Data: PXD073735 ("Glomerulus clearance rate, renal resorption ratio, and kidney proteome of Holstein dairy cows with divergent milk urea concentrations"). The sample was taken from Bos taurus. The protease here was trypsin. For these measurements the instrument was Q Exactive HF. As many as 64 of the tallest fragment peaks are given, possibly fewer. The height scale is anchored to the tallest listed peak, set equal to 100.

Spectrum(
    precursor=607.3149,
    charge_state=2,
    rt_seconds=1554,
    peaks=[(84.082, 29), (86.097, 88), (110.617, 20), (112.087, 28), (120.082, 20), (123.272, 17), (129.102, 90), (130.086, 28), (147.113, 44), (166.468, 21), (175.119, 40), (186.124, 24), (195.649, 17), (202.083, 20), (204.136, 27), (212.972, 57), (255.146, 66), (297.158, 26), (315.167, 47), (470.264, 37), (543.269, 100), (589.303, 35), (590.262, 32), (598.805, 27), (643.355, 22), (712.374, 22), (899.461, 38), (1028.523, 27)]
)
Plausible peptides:
#1 GKEQQLYYGK: 99%
Modifications: none
Chemical formula: C55H84N14O17
Theoretical neutral mass: 1212.6139 Da
Intensity explained: 49%
Bond coverage: 5 of 9
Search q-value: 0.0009
Residues whose order the peaks leave open: G1-K2, L6-Y8
Peak annotations: imm(K-NH3) = 84.082; imm(L/I) = 86.097; y1-H2O+ = 129.102; y1-NH3+ = 130.086; y1+ = 147.113; b2+ = 186.124; y2+ = 204.136; b3-H2O+ = 297.158; b3+ = 315.167; p-NH3++ = 598.805; y5+ = 643.355; y7+ = 899.461; y8+ = 1028.523